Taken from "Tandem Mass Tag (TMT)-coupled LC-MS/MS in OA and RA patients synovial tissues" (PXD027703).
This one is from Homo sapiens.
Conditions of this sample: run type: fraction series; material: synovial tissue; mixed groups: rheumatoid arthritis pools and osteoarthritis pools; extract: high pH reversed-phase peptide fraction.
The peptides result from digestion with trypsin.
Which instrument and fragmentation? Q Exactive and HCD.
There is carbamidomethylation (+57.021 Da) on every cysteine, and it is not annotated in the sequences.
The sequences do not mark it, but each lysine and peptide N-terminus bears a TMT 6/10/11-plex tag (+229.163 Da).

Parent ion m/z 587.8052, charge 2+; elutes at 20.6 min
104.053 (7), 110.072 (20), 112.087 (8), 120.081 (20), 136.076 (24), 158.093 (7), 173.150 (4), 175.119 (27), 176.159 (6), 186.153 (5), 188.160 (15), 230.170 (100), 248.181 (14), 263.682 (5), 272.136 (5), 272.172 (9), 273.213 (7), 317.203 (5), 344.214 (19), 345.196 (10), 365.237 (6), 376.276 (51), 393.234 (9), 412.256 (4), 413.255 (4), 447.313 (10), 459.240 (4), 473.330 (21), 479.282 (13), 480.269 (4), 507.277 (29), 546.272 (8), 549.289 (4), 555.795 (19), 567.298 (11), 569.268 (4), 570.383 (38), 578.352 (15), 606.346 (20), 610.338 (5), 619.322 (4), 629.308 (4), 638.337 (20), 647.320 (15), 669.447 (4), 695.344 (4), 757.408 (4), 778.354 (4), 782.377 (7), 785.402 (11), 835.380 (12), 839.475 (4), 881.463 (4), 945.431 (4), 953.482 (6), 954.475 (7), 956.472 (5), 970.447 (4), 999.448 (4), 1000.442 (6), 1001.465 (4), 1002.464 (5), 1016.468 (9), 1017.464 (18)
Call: YSSAFTNR, 99%
Chemical formula: C49[13C]4H80N13[15N]O16
Mass error: -1.9 ppm
Share of listed intensity explained: 36%
Bonds covered: 6 of 7
Protein match: Dolichyl-diphosphooligosaccharide--protein glycosyltransferase subunit MAGT1 (MAGT1, Q9H0U3)
Position in protein: 106-113
Neutral mass: 1173.596 Da
Assigned peaks: y1 +R at 175.119; y6 at 695.344; y7 +S at 782.377; b1 +Y at 393.234; b2 +S at 480.269; b3 +S at 567.298; b4 +A at 638.337; b5 +F at 785.402; y1-NH3 at 158.093; y2-NH3 at 272.136; b3-H2O at 549.289; a1 at 365.237; a4 at 610.338; a5 at 757.408; Imm-R-NH3 at 112.087; Imm-F at 120.081; Imm-Y at 136.076; intact tag at 230.170